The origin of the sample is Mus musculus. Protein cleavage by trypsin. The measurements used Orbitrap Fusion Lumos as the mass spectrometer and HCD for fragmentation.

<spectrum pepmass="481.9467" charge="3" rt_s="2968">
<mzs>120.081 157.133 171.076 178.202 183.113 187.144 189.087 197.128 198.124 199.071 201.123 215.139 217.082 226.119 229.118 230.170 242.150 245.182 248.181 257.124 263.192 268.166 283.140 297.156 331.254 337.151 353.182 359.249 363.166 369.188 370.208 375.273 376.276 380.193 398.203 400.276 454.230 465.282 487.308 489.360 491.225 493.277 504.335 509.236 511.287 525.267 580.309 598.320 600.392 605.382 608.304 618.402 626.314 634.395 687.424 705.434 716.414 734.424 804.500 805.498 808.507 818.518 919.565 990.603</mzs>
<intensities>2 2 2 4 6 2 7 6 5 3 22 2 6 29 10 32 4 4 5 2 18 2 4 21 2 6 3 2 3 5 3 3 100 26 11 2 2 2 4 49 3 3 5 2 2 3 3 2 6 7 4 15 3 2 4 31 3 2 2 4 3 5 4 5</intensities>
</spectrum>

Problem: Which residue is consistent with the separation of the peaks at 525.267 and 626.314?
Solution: The distance between the peaks is 101.047, which fits the residue mass of threonine (T), 101.048.

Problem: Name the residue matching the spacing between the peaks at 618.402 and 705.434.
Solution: Gap of 87.032 observed, consistent with residue mass 87.032 for serine (S).

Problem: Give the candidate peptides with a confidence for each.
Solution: VEPQATISEIK[TMT6plex]
P(correct): 0.99
Could also be: none

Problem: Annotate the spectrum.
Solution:
376.276	y(1)+
489.360	y(2)+
230.170	cleaved tag
705.434	y(4)+
226.119	internal-PQ
201.123	a(2)+
297.156	internal-PQA
618.402	y(3)+
398.203	internal-PQAT
229.118	b(2)+
189.087	internal-SE-CO
217.082	internal-SE
600.392	y(3)-H2O+
197.128	internal-TI-H2O
198.124	internal-PQ-CO
818.518	y(5)+
990.603	y(7)+
687.424	y(4)-H2O+
245.182	y(2)++
608.304	b(6)-H2O+
919.565	y(6)+
525.267	b(5)+
626.314	b(6)+
199.071	internal-SE-H2O
187.144	internal-TI-CO
454.230	b(4)+
511.287	internal-PQATI
359.249	y(1)-NH3+
598.320	a(6)+
215.139	internal-TI